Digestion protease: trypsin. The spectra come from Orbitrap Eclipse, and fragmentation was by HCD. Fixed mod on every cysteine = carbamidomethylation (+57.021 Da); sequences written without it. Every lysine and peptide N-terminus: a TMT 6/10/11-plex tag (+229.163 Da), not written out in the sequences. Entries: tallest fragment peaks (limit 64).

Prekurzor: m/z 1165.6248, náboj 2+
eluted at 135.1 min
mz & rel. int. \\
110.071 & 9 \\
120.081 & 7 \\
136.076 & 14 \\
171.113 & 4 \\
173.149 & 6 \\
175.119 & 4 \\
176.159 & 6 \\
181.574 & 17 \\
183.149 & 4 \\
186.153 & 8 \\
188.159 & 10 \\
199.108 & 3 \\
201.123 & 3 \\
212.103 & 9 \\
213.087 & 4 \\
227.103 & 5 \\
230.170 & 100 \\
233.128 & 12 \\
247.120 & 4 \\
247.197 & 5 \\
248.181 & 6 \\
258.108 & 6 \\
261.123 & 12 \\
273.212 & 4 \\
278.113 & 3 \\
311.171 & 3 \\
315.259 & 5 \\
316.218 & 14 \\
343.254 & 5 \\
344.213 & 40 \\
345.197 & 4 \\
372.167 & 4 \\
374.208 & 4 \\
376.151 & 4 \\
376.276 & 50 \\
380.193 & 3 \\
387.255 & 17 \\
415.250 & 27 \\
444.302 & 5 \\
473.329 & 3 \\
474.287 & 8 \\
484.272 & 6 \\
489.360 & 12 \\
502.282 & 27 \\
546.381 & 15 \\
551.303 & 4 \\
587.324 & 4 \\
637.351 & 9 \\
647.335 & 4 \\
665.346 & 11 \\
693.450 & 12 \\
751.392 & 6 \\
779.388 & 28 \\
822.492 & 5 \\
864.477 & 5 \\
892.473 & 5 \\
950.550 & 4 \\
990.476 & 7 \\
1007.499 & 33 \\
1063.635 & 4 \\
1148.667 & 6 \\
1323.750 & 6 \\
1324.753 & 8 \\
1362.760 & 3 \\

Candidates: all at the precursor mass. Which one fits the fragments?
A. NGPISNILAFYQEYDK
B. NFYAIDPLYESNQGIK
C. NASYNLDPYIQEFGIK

The answer is C.

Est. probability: 0.99
Assignments: 376.28: y1 +K | 489.36: y2 +I | 546.38: y3 +G | 693.45: y4 +F | 822.49: y5 +E | 950.55: y6 +Q | 1063.64: y7 +I | 1323.75: y9 +PY | 344.21: b1 +N | 415.25: b2 +A | 502.28: b3 +S | 665.35: b4 +Y | 779.39: b5 +N | 892.47: b6 +L | 1007.50: b7 +D | 484.27: b3-H2O | 647.34: b4-H2O | 990.48: b7-NH3 | 316.22: a1 | 387.26: a2 | 474.29: a3 | 637.35: a4 | 751.39: a5 | 864.48: a6 | 171.11: int. GI | 213.09: int. DP | 233.13: int. PY-CO | 258.11: int. QE | 261.12: int. PY | 278.11: int. YN | 374.21: int. PYI | 376.15: int. DPY | 120.08: immonium F | 136.08: immonium Y | 230.17: whole tag | 1324.75: y9 isotope